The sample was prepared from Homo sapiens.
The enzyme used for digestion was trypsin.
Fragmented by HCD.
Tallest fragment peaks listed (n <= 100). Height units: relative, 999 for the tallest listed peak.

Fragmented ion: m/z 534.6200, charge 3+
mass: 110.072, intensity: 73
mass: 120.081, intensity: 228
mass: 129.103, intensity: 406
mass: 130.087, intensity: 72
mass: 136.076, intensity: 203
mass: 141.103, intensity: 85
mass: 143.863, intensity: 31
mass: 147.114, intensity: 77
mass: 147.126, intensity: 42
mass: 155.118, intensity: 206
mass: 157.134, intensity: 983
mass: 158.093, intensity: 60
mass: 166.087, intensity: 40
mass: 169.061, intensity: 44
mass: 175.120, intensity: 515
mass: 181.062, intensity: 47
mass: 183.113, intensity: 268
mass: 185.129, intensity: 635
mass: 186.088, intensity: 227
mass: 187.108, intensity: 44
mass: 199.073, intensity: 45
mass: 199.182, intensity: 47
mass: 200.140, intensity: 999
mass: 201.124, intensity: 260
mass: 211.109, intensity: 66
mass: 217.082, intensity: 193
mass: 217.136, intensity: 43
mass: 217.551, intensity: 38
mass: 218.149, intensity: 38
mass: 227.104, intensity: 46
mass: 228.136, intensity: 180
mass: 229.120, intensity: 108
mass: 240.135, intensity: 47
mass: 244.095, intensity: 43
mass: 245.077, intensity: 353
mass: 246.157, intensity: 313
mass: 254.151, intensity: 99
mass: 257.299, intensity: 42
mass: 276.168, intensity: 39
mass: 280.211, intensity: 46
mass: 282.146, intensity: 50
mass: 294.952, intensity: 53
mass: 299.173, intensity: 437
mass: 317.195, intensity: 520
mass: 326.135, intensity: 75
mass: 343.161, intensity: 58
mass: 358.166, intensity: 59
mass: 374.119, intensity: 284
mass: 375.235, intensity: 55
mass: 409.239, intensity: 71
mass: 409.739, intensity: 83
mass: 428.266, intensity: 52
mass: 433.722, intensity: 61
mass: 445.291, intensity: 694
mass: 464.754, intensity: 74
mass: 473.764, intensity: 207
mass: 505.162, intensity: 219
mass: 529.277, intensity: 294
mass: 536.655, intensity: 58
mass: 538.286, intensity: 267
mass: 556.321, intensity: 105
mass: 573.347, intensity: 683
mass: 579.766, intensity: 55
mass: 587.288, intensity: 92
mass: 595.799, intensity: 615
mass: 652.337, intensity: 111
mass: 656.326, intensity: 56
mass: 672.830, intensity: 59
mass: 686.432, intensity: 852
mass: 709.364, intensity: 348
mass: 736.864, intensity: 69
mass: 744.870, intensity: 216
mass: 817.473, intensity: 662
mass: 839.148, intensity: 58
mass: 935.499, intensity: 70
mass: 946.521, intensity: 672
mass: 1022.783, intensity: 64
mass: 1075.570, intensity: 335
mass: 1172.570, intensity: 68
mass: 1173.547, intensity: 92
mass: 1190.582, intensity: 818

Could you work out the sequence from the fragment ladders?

For precursor m/z 534.6200 and charge 3+: neutral mass 1600.838 Da.

With water plus a proton (19.018) as the starting point, the y ladder from the C-terminus reads:
y1 175.120: +156.102 = R
y2 246.157: +71.037 = A
y3 317.195: +71.038 = A
y4 445.291: +128.096 = K
y5 573.347: +128.056 = Q
y6 686.432: +113.085 = L/I
y7 817.473: +131.041 = M
y8 946.521: +129.048 = E
y9 1075.570: +129.049 = E
y10 1190.582: +115.012 = D
MH+ exceeds the last y ion by 411.26, corresponding to an unresolved gap

b series (read from the N-terminus; start 1.007, a proton):
b2 185.129: +184.122 = a gap (could be A + L/I, in either order)
b3 299.173: +114.044 = N
b ion 656.326: +357.153 = an unresolved gap

b 299.173 plus y 1190.582 differs from the neutral mass plus two protons by 113.10 = L/I

Result: (184.122 Da)NLDEEMLQKAAR, incomplete where a mass is shown. Any L could be I.

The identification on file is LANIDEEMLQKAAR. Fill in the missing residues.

LA weighs 184.121, for the gap of 184.122.
Its calculated mass is 1600.824 Da, and the precursor gives 1600.838.

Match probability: 90%
What each peak is: a2 (157.134), y1-NH3 (158.093), y1 (175.120), b2 (185.129), int(AN) (186.088), int(KA) (200.140), int(ID-CO) (201.124), int(DE-CO) (217.082), int(NI) (228.136), int(ID) (229.120), int(DE) (245.077), y2 (246.157), b3-NH3 (282.146), b3 (299.173), y3 (317.195), int(NID) (343.161), int(DEE) (374.119), y7 2+ (409.239), y4-NH3 (428.266), y4 (445.291), y8-H2O 2+ (464.754), y8 2+ (473.764), int(DEEM) (505.162), y9-H2O 2+ (529.277), y9 2+ (538.286), y5-NH3 (556.321), y5 (573.347), y10-NH3 2+ (587.288), y10 2+ (595.799), y11 2+ (652.337), b6 (656.326), y6 (686.432), y12 2+ (709.364), y13 2+ (744.870), y7 (817.473), y8 (946.521), y9 (1075.570), y10-H2O (1172.570), y10-NH3 (1173.547), y10 (1190.582)